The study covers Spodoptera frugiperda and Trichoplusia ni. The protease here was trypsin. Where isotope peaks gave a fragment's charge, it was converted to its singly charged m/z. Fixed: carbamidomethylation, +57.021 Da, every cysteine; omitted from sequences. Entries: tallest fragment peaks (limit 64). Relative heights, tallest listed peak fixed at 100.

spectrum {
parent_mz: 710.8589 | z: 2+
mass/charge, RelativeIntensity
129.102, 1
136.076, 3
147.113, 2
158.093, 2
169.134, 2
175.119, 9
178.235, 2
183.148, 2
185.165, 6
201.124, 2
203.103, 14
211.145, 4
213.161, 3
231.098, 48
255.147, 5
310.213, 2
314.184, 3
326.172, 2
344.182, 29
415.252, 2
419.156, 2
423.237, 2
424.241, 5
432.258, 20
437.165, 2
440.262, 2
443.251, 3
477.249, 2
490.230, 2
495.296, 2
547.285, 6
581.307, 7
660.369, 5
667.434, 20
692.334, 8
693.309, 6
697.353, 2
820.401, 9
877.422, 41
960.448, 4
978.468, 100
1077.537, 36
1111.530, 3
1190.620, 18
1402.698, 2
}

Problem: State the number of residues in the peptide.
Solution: The peptide is 13 residues long.

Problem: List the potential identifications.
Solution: TELVTGCLDGSIR - 0.99

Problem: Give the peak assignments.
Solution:
158.093: y(1)-NH3
175.119: y(1)
185.165: int LV-CO
201.124: int VT
203.103: a(2)
213.161: int LV
231.098: b(2)
326.172: b(3)-H2O
344.182: b(3)
432.258: y(4)
443.251: b(4)
547.285: y(5)
660.369: y(6)
820.401: y(7)
877.422: y(8)
978.468: y(9)
1077.537: y(10)
1190.620: y(11)

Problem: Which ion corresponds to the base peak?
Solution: The ion y(9) gives the peak at m/z 978.468; it corresponds to the last 9 residues (TGCLDGSIR), charge 1+.

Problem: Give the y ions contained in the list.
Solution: y1, y4, y5, y6, y7, y8, y9, y10 and y11.

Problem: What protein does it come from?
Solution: Angio-associated migratory cell protein (LOC113493329, A0A7E5VFK3, Trichoplusia ni), residues 348 to 360.

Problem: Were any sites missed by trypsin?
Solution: None were missed.